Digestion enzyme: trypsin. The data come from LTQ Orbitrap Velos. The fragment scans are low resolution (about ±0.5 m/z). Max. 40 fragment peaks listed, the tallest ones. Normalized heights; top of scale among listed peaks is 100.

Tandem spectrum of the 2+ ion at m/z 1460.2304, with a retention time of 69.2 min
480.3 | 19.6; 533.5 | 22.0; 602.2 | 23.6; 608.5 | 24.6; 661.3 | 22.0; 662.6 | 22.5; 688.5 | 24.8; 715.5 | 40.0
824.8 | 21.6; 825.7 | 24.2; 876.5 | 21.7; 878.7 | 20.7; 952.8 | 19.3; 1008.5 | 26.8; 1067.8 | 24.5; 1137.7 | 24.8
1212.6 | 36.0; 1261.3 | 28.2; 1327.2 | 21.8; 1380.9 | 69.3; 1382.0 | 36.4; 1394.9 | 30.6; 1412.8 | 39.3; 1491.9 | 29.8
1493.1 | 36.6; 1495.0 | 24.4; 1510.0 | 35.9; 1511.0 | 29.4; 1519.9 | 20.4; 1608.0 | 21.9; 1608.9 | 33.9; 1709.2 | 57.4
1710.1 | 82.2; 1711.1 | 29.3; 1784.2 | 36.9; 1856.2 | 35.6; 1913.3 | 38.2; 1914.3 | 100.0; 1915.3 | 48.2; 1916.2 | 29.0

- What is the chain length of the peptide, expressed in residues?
  Peptide length = 26 residues.

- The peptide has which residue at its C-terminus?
  Lysine, written K.

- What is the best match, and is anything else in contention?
  GDKVMAIYEGFTVQNEANKYQLSVSK [99%]

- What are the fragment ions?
  533.5 is y5, 602.2 is b6, 661.3 is y6, 715.5 is b7, 824.8 is y7, 878.7 is b8, 952.8 is y8, 1137.7 is y10, 1380.9 is y12, 1382.0 is y12 13C, 1394.9 is b13-NH3, 1491.9 is y13-NH3, 1608.0 is y14, 1709.2 is y15, 1856.2 is y16, 1913.3 is y17

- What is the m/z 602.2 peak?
  m/z 602.2 represents b6, namely the first 6 residues (GDKVMA), charge 1+.

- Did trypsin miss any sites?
  2, after K3 and K19.

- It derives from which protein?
  Fibrinogen beta chain (JEQ12_007054, A0A836CUX2), residues 352 to 377 (other genes whose proteins hold it: 1).